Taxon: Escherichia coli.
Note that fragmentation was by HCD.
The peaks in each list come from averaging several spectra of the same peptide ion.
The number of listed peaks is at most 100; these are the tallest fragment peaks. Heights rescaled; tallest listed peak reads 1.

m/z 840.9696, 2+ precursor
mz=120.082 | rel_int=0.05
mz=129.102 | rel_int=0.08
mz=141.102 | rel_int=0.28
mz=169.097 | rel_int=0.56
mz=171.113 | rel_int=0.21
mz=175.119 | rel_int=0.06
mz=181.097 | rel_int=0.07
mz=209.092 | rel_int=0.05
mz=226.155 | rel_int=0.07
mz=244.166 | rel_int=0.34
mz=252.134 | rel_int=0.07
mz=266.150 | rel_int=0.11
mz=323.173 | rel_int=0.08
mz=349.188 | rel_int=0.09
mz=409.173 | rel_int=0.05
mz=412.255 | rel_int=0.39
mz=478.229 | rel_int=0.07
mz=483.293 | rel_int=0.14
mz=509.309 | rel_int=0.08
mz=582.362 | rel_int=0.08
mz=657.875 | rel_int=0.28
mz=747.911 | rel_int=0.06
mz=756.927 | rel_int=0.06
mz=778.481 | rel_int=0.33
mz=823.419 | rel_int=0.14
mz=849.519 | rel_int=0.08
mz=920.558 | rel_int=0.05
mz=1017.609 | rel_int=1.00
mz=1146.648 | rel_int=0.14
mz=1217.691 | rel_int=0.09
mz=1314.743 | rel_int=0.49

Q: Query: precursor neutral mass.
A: 1679.925 Da, which is the difference m/z − 1.00728 multiplied by 2.

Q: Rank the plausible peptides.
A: PAPTPAEPAAPVVAPAPK
Confidence in the match: 0.99

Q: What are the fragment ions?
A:
y2+	244.166
y4+	412.255
y5+	483.293
y6+	582.362
y8+	778.481
y9+	849.519
y10+	920.558
y11+	1017.609
y11++	509.309
y12+	1146.648
y13+	1217.691
y14+	1314.743
y14++	657.875
y16++	756.927
b2+	169.097
b3+	266.150
y1-H2O+	129.102
y2-H2O+	226.155
b4-H2O+	349.188
a2+	141.102
internal VA	171.113